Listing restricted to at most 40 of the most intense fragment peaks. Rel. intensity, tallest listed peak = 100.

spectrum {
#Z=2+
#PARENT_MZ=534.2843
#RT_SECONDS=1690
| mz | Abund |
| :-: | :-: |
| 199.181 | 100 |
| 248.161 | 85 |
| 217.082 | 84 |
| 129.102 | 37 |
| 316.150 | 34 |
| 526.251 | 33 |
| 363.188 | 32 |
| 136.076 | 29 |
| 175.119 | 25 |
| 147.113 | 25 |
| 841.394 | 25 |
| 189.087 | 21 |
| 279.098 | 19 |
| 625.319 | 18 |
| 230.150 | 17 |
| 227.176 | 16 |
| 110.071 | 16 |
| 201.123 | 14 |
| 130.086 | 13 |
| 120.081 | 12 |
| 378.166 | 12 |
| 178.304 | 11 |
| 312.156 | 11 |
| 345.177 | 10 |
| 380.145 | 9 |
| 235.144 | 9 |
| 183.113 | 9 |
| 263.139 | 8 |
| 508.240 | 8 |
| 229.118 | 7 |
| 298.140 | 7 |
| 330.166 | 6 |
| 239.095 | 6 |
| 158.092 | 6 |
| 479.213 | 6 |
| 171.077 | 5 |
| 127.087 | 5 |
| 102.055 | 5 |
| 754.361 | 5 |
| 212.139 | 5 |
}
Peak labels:
  199.18 a2
  248.16 y2
  217.08 int(SE)
  129.10 y1-H2O
  316.15 int(SEV)
  526.25 y4
  363.19 y3
  136.08 immonium Y
  147.11 y1
  841.39 y7
  189.09 int(SE-CO)
  279.10 int(YD)
  625.32 y5
  230.15 y2-H2O
  227.18 b2
  201.12 int(LS)
  130.09 y1-NH3
  378.17 int(VYD)
  312.16 int(LSE-H2O)
  345.18 y3-H2O
  380.15 int(YDT)
  235.14 int(VY-CO)
  183.11 int(LS-H2O)
  263.14 int(VY)
  508.24 y4-H2O
  229.12 int(EV)
  298.14 int(SEV-H2O)
  330.17 int(LSE)
  479.21 int(SEVY)
  102.06 immonium E
  754.36 y6
Peptide: LLSEVYDTK (confidence 99%)
Formula: C48H78N10O17 | Calculated mass: 1066.5546 Da | Precursor mass error: -0.6 ppm | Share of listed intensity explained: 88% | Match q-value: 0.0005 | Organism: Scylla paramamosain | Precursor neutral mass: 1066.554 Da | Order not fixed by the main ion series: none

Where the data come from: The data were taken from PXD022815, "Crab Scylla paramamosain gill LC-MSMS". The origin of the sample is Scylla paramamosain. Proteolysis was carried out with trypsin. Fragmentation: HCD; instrument: Orbitrap Fusion Lumos.